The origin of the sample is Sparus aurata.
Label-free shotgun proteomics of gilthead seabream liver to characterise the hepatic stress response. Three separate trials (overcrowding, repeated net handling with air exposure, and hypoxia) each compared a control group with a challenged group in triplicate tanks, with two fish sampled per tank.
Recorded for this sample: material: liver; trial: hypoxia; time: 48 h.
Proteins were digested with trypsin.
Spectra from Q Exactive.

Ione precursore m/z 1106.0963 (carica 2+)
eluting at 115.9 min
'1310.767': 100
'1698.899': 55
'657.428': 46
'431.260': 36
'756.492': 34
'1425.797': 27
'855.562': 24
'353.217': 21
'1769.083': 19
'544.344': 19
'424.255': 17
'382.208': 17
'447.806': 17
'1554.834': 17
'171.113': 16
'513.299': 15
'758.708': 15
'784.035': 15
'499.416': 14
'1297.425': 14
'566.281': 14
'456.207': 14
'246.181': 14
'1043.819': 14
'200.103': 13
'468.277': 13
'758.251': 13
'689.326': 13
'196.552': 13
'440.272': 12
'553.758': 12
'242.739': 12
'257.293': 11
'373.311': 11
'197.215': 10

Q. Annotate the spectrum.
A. 246.181: y2; 431.260: y4; 544.344: y5; 657.428: y6; 756.492: y7; 855.562: y8; 1310.767: y12; 1425.797: y13; 1554.834: y14; 1698.899: y16; 171.113: b2; 513.299: b6; 382.208: b5-H2O; 200.103: internal GAA; 456.207: internal PETQ

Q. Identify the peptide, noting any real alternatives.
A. LGAASLGSEDPETQVVLINAVK
P(correct): 0.99

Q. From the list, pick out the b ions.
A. b2 and b6.

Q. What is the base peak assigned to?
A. The peak at m/z 1310.767 comes from y12, that is, the last 12 residues (PETQVVLINAVK), charge 1+.

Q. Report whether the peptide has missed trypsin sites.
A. It has none.

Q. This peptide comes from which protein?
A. Talin 1 (TLN1, A0A671YKR0), residues 2066 to 2087.